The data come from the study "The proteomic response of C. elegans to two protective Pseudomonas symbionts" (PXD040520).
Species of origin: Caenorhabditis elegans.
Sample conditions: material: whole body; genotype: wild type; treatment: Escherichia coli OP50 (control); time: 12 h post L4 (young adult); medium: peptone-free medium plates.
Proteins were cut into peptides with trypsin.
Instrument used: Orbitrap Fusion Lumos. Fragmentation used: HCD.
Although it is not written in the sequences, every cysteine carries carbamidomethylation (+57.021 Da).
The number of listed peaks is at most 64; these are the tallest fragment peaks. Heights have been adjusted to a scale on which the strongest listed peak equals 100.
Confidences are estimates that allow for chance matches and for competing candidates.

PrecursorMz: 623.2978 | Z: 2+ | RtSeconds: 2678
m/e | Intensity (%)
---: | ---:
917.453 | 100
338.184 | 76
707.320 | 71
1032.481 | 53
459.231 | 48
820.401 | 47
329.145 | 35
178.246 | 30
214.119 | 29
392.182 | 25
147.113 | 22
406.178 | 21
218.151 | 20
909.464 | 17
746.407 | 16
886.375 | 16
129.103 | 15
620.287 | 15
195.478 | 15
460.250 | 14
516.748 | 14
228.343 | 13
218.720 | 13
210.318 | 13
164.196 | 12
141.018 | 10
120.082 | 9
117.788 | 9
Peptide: VNDPLSCNQAK
Certainty: 99%
Other contenders: -
Molecular formula: C50H84N16O19S | Bond coverage: 8 of 10 | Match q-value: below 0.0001 | From protein: Transmembrane matrix receptor MUP-4 (mup-4, Q21281) | Measured neutral mass: 1244.581 Da | Order taken from the database: V1-N2, N8-Q9
Fragment annotation:
- y1+, 147.11
- y2+, 218.15
- y4+, 460.25
- y5+, 620.29
- y6+, 707.32
- y7+, 820.40
- y8+, 917.45
- y8++, 459.23
- y9+, 1032.48
- y9++, 516.75
- b2+, 214.12
- b3+, 329.15
- y1-H2O+, 129.10